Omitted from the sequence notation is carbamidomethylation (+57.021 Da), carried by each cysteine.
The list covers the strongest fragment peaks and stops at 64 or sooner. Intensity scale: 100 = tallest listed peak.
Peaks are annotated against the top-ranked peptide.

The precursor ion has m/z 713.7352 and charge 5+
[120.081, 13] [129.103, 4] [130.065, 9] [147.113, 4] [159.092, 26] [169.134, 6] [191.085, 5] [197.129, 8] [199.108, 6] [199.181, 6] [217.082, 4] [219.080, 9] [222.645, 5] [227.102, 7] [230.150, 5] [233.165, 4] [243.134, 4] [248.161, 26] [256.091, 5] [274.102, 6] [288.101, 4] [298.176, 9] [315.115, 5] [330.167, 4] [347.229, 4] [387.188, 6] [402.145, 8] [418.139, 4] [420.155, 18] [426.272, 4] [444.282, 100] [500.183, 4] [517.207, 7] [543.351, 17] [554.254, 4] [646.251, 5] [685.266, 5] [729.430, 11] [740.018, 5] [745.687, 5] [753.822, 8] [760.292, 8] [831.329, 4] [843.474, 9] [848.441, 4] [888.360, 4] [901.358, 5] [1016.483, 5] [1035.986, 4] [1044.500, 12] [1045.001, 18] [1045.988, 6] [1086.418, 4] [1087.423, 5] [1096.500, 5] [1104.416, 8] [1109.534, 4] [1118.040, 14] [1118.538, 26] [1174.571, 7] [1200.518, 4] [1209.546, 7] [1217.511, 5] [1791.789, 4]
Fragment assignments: 147.113 y1 | 248.161 y2 | 347.229 y3 | 444.282 y4 | 222.645 y4²⁺ | 543.351 y5 | 729.430 y6 | 843.474 y7 | 848.441 y15²⁺ | 1044.500 y19²⁺ | 1118.040 y20²⁺ | 745.687 y20³⁺ | 1174.571 y21²⁺ | 219.080 b2 | 420.155 b4 | 517.207 b5 | 646.251 b6 | 760.292 b8 | 831.329 b9 | 888.360 b10 | 1217.511 b13 | 129.103 y1-H2O | 230.150 y2-H2O | 426.272 y4-H2O | 1035.986 y19-NH3²⁺ | 288.101 b3-H2O | 402.145 b4-H2O | 500.183 b5-NH3 | 685.266 b7-H2O | 1086.418 b12-H2O | 191.085 a2 | 169.134 VP-CO internal | 197.129 VP internal | 199.108 PE-CO internal | 217.082 SE internal | 227.102 PE internal | 243.134 EL internal | 256.091 GSE-H2O internal | 274.102 GSE internal | 298.176 PVT internal | 330.167 SEL internal | 387.188 GSEL internal | 120.081 imm(F) | 159.092 imm(W) | 1045.001 y19²⁺+i | 1087.423 b12-H2O+i | 1118.538 y20²⁺+i
Proposed sequence: MSSNPEGGAGSELIFGGYDHSHFSGSLNWVPVTK
Confidence in the match: almost certain
Modifications: none | Elemental formula: C158H230N42O51S | Intensity explained: 84% | Backbone bonds with an ion: 18 of 33 | Source protein: Cathepsin E (CTSE, P14091) | Residues: 219-252 | Precursor neutral mass: 3563.640 Da

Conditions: In terms of species, the sample is from Homo sapiens. Frag. method: HCD.